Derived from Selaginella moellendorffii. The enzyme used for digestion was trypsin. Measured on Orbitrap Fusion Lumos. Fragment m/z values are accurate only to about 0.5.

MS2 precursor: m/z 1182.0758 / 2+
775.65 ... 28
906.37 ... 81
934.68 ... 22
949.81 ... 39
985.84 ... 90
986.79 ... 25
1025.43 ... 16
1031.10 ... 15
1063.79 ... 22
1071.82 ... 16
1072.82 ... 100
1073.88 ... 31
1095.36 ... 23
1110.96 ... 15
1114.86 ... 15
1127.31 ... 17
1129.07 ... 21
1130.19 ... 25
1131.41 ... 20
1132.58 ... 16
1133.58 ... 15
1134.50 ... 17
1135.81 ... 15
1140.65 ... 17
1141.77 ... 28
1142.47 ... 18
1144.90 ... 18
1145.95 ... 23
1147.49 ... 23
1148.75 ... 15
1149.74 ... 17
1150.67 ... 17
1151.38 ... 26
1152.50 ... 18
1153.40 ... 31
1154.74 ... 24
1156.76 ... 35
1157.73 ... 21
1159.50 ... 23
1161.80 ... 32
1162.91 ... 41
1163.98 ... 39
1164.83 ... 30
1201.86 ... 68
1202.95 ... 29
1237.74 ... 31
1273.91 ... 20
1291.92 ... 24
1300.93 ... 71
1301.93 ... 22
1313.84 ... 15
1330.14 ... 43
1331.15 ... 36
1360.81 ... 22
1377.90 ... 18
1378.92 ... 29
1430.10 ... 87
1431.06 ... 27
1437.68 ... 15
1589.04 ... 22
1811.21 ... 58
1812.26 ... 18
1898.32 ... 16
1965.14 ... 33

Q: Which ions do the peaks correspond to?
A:
775.65	y6
906.37	y16²⁺
934.68	b9
949.81	y17²⁺
985.84	y8
986.79	y8 13C
1063.79	b10
1072.82	y9
1073.88	y9 13C
1095.36	y19²⁺
1162.91	b11
1201.86	y10
1202.95	y10 13C
1273.91	b12-H2O
1291.92	b12
1300.93	y11
1301.93	y11 13C
1360.81	b13-H2O
1378.92	b13
1430.10	y12
1431.06	y12 13C
1589.04	b15
1811.21	y16
1812.26	y16 13C
1898.32	y17

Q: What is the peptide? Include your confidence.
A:
#1 SSQYSPNGLEVESPIFQDLPR	99%